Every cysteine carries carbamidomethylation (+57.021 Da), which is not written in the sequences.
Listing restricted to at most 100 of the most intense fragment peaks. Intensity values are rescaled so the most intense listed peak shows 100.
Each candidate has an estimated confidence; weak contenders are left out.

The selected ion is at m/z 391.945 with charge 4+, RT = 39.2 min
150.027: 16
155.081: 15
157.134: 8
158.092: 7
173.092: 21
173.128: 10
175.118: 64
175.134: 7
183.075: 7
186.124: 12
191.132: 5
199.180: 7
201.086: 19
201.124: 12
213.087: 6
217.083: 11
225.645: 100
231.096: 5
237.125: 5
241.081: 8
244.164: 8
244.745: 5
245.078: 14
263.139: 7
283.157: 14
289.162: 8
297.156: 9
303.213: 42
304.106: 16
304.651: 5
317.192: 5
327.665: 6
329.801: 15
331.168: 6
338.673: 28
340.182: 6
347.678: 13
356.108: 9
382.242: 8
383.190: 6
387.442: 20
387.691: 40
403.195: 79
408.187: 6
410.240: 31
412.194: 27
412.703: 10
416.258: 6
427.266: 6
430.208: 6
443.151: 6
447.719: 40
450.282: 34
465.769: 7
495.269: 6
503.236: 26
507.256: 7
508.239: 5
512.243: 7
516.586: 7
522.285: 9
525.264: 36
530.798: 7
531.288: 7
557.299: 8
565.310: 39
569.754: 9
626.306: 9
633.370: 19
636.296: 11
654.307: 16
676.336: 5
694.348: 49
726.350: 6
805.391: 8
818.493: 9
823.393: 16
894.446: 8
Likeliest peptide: QGKLDEAEEDFKR, 99%
PTMs: none | Chemical formula: C66H105N19O25 | Monoisotopic mass: 1563.7529 Da | Intensity explained: 70% | Bond coverage: 9 of 12 | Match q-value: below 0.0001 | Order not fixed by the main ion series: Q1-L4
Fragment ions:
- a2, 158.092
- internal-EA-28, 173.092
- y1, 175.118
- internal-EA-18, 183.075
- internal-GK, 186.124
- internal-EA, 201.086
- internal-DE-28, 217.083
- y3^2, 225.645
- internal-DE, 245.078
- b5-17^2, 263.139
- y4^2, 283.157
- b3-17, 297.156
- y2, 303.213
- y5-18^2, 338.673
- y5^2, 347.678
- precursor-18^4, 387.442
- precursor-17^4, 387.691
- y6-18^2, 403.195
- b4-17, 410.240
- y6^2, 412.194
- b4, 427.266
- y7^2, 447.719
- y3, 450.282
- y8-18^2, 503.236
- y8^2, 512.243
- b5-17, 525.264
- y4, 565.310
- y9^2, 569.754
- b6-17, 654.307
- y5-18, 676.336
- y5, 694.348
- y6-18, 805.391
- y6, 823.393

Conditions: The sample was sourced from Cricetulus griseus. Experimental condition: strain: CHO-K1 (monoclonal antibody producing); material: cells; medium: SFM-II; treatment: 37 °C (no shift). The sample was digested using trypsin. The mass spectrometer used was Orbitrap Eclipse, with HCD as the fragmentation method.